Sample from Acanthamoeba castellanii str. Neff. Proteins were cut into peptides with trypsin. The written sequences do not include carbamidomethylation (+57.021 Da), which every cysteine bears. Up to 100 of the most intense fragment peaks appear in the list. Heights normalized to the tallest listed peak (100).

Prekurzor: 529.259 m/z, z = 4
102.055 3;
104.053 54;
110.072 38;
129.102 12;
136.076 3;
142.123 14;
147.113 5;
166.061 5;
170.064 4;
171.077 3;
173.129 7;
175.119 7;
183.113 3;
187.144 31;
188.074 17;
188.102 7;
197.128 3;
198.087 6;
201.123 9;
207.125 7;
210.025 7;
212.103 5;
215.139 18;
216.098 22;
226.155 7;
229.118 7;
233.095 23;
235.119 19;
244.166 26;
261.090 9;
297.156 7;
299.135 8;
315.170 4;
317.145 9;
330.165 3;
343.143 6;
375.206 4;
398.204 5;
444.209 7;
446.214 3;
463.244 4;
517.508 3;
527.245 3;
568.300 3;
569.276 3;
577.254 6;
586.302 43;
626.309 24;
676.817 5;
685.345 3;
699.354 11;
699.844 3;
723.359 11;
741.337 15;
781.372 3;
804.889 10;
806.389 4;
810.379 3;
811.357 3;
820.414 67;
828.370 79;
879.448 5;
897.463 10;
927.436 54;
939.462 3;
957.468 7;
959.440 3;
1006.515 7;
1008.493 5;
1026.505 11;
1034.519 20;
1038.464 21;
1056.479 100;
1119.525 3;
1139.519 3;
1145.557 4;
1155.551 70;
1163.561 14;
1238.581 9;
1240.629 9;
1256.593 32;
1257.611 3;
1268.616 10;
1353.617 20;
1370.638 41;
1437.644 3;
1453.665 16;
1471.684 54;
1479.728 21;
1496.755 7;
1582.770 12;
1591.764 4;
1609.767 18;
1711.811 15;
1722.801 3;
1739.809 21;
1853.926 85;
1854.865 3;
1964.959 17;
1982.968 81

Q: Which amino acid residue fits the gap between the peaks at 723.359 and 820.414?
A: The gap equals 97.055 and corresponds to proline (P), which has a residue mass of 97.053.

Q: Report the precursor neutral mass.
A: Evaluating 4 × (m/z − 1.00728) gives 2113.007 Da.

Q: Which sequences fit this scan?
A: MESNRPLMPTHPHPNMPK 0.99

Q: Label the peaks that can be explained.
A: y16 (1853.926) | y17 (1982.968) | y7 (820.414) | imm. M (104.053) | y5 (586.302) | imm. H (110.072) | y2 (244.166) | a2 (233.095) | b15 (1739.809) | y13-17 (1479.728) | HP internal (235.119) | y17-18 (1964.959) | a15 (1711.811) | y1-18 (129.102) | y6 (723.359) | b2 (261.090) | y13 (1496.755) | y2-18 (226.155) | HP-28 internal (207.125) | y8 (957.468) | PHPNM internal (577.254) | PNM internal (343.143) | y1 (147.113) | PN internal (212.103) | y3 (375.206) | y5-17 (569.276) | PHPN internal (446.214) | imm. E (102.055) | b8 (959.440)

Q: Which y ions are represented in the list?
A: y1, y2, y3, y5, y6, y7, y8, y13, y16 and y17.

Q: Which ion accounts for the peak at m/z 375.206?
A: m/z 375.206 is due to y3, that is, the last 3 residues (MPK), charge 1+.